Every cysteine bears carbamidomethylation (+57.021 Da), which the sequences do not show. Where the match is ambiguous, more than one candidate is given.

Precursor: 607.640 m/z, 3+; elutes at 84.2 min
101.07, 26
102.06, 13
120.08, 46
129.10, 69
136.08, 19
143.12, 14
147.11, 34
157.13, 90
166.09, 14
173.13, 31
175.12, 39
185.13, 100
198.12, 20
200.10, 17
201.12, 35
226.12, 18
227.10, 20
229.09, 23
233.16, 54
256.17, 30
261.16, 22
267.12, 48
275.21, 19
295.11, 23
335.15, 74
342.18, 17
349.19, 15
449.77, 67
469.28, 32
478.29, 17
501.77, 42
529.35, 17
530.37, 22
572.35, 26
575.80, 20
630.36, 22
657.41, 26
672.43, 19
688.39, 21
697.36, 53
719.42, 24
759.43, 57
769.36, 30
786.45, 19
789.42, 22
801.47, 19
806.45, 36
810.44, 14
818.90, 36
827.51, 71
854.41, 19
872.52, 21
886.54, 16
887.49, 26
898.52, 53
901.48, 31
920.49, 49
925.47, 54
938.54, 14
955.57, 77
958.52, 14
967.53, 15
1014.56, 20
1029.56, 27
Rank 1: LAVDEEMM[Oxidation]NEIAAIKK
Certainty: 50%
Not ruled out: LAVDEEM[Oxidation]MNEIAAIKK [40%]
Localization is not certain.
Observed mass: 1819.898 Da
Marked peaks for the first candidate: y1 +K (147.11), y2 +K (275.21), y5 +AAI (530.37), y8 +NEI (886.54), y13++ (769.36), y14++ +V (818.90), y15++ +A (854.41), b2 +LA (185.13), y1-H2O (129.10), a2 (157.13), imm(E) (102.06)
Probable second peptide in the scan: M[Oxidation]FNSFGNILR, charge 2, m/z 607.80; its peaks: y1 (175.12), b2 (295.11), y5 (572.35), y6 (719.42), y7 (806.45), y8 (920.49)

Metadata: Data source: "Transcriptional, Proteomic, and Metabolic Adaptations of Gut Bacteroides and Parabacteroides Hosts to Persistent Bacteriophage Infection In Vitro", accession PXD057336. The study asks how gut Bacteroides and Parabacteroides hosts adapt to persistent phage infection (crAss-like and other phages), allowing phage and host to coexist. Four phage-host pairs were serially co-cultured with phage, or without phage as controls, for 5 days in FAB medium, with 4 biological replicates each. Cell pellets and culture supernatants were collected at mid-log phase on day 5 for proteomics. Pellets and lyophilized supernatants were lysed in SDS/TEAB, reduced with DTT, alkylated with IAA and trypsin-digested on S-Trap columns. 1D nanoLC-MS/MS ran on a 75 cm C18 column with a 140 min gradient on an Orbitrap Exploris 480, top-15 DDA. Digest: trypsin. Fragmentation: HCD; instrument: Orbitrap Exploris 480.